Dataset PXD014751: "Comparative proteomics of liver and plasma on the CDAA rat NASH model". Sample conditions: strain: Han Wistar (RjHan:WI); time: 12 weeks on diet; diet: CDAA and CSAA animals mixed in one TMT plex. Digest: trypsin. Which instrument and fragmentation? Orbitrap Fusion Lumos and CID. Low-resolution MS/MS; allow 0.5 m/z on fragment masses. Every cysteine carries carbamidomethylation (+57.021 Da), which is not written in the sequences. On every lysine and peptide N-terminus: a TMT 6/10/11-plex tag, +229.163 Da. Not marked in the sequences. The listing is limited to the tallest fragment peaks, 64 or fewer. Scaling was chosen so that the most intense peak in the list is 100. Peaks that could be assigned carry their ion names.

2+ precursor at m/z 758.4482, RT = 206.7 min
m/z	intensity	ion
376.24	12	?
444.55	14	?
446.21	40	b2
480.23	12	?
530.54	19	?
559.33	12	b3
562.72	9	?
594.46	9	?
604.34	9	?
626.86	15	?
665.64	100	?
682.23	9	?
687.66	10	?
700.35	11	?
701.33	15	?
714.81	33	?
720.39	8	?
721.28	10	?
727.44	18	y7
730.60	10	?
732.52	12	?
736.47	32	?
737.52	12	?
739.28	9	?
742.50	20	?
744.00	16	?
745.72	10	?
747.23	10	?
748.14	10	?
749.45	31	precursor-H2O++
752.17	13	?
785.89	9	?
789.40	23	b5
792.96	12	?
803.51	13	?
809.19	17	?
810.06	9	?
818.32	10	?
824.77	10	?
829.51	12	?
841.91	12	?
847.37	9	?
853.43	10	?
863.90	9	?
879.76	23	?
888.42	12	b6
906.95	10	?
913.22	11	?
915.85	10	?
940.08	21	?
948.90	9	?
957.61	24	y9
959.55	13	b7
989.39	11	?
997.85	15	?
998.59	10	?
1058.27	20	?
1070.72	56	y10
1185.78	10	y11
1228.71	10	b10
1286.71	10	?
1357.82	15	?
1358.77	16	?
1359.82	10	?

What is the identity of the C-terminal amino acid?
Arginine, R.

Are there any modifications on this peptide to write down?
The answer is no.

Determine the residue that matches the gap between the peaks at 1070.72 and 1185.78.
The peaks are 115.06 apart, matching aspartate (D) with residue mass 115.03.

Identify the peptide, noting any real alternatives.
TDITEVALGVLR (almost certain)

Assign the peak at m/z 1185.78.
The peak at m/z 1185.78 is assigned to y11, which represents the last 11 residues (DITEVALGVLR), charge 1+.

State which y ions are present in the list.
y7, y9, y10 and y11.

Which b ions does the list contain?
b2, b3, b5, b6, b7 and b10.

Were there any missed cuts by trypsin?
No missed sites.